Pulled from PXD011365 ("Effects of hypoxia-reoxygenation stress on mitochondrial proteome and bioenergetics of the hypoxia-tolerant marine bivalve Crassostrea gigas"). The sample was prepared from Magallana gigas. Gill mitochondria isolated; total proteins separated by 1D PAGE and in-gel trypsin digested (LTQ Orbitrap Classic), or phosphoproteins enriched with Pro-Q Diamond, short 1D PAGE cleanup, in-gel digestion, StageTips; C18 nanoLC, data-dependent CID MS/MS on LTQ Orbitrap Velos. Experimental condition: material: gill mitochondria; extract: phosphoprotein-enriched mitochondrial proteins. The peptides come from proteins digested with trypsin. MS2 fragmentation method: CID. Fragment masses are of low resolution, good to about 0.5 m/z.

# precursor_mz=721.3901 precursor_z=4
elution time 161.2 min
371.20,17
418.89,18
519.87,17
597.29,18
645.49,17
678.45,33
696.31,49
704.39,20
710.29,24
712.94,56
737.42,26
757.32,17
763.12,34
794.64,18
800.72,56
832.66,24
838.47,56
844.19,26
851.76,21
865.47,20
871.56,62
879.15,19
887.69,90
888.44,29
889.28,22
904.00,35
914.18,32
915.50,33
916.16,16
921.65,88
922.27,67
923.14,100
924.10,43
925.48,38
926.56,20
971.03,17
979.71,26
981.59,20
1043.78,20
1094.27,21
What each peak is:
- y17++, 923.14
- y16++, 887.69
- y25+++, 871.56
- y24+++, 838.47
- y23+++, 800.72
- b6 or y20+++, 696.31
- b9, 925.48
- y22+++, 763.12
- b19+++ or b6-H2O, 678.45
- y7, 737.42
- y18++, 979.71
- y15++, 844.19
- b24+++, 851.76
- y21++, 1094.27
- y13-H2O++, 704.39
- b9 isotope, 926.56
- y20++, 1043.78
- b5, 597.29
- b3, 371.20
- b10++, 519.87
Top candidate: C[Propionamide]PVLLVTGALASFNHTVHTLAGFMLAK, 0.85; alternatively something else, 0.15
PTMs: propionamide on C1 | Formula: C132H212N34O34S2 | Monoisotopic mass: 2881.5347 Da | Precursor mass error: -1.2 ppm | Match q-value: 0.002 | Stretches of unproven order: C1-P2, G8-A9, F13-L20, A21-M24, L25-K27